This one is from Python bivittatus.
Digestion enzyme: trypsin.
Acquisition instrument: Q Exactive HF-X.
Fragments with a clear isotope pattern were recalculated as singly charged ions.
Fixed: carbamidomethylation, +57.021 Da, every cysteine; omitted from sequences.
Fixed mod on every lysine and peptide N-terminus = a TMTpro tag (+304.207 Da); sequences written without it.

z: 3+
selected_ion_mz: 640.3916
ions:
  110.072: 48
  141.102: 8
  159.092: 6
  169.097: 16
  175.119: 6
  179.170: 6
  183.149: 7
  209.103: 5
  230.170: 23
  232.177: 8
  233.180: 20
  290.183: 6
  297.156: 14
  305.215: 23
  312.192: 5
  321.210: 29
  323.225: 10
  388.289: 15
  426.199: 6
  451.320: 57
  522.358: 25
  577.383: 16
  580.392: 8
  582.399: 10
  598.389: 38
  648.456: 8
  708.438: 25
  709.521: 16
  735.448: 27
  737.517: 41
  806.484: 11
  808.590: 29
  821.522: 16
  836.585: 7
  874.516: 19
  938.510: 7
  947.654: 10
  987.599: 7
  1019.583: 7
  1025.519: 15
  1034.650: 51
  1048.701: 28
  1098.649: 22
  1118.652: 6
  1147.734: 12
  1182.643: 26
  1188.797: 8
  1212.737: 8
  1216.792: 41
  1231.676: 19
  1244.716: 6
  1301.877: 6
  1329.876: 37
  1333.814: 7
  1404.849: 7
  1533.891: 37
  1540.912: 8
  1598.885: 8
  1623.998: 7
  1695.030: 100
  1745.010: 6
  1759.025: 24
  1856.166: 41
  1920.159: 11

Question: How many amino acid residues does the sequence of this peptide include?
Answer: 8 amino acid residues.

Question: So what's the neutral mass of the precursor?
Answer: The value is 1918.153 Da, the product of (m/z − 1.00728) and 3.

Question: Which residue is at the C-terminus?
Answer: Lysine [K].

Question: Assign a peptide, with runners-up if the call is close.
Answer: KVM(+15.99)DIWAK
Assignment confidence: confident

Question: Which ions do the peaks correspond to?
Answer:
159.092  imm(W)
305.215  cleaved tag
451.320  y1
522.358  y2
708.438  y3
709.521  a1
737.517  b1
808.590  a2
821.522  y4
836.585  b2
1019.583  y6-CH4SO
1034.650  b4-CH4SO
1098.649  b4
1118.652  y7-CH4SO
1147.734  b5-CH4SO
1182.643  y7
1333.814  b6-CH4SO
1404.849  b7-CH4SO

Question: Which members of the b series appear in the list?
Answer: b1, b2 and b4.